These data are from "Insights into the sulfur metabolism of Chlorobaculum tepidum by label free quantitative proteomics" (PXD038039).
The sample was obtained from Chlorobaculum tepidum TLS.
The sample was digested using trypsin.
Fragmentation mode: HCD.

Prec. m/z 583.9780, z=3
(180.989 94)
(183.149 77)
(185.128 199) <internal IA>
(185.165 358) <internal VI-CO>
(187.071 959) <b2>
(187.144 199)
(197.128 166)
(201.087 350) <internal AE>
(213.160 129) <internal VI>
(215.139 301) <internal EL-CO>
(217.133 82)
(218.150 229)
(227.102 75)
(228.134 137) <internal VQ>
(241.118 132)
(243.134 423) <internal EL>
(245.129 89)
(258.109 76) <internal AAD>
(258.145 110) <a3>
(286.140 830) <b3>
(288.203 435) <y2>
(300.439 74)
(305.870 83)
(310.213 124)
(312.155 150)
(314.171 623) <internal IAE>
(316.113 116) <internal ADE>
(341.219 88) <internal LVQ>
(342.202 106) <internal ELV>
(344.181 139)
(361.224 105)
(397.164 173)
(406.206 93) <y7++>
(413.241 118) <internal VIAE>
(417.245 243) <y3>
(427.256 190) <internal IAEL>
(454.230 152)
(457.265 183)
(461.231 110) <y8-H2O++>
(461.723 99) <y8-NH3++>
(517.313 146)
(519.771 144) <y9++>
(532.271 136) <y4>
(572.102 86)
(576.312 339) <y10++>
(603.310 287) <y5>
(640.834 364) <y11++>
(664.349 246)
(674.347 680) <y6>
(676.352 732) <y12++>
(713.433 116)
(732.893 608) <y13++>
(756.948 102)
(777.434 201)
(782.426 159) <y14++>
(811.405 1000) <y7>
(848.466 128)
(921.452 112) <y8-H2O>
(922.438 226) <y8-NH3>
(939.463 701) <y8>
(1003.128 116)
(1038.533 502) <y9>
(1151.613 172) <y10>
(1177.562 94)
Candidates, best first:
  DAVIAELVQHAADELR [confident, 99%]
Mods: none
Formula: C75H124N22O26
Explained intensity: 77%
Cleavages seen: 13 of 15
Protein match: Ferritin/DPS domain-containing protein (CT1328, Q8KCT3)
Residues the ladder does not order: D1-A2, L15-R16